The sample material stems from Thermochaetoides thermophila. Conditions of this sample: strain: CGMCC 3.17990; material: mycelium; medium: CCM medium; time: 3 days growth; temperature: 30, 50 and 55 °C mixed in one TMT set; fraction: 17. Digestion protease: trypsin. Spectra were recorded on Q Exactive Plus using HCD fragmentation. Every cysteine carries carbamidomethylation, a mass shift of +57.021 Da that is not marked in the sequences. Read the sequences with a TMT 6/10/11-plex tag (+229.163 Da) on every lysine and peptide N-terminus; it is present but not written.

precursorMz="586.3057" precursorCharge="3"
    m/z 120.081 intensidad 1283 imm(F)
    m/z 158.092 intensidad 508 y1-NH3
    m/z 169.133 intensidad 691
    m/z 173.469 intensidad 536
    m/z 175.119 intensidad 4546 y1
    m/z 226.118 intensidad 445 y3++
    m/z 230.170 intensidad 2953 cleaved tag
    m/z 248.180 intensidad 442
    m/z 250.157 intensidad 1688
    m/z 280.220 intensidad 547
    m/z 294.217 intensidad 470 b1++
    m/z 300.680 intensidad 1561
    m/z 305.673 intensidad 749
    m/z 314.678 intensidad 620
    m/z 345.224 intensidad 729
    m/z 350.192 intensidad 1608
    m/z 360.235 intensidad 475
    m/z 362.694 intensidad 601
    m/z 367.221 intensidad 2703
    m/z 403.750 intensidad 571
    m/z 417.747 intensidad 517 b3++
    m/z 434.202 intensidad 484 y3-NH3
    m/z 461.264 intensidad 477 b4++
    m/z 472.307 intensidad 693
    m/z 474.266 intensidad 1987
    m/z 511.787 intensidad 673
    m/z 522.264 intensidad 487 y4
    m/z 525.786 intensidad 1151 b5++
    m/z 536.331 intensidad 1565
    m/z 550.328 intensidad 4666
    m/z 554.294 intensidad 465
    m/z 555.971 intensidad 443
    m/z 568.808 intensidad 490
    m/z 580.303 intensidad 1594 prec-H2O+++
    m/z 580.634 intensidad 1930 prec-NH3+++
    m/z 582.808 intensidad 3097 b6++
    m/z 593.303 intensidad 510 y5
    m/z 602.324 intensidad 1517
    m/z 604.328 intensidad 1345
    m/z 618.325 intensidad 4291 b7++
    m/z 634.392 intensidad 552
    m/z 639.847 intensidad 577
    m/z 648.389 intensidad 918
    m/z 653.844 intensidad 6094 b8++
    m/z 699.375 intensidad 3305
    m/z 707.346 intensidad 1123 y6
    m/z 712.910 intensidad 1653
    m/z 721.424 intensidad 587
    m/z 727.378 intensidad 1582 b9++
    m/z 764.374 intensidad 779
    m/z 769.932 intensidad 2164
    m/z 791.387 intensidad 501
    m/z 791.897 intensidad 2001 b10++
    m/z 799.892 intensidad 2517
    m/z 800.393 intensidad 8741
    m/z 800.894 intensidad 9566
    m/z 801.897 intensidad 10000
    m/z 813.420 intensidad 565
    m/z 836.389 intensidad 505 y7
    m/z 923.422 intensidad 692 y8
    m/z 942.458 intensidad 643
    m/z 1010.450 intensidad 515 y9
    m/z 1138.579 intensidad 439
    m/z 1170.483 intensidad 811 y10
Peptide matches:
* KCSSENAAFER, probability 99%
Modifications: only the fixed ones; Matched intensity: 35%; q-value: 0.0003; Organism: Chaetomium thermophilum; Precursor neutral mass: 1755.895 Da; Stretches of unproven order: none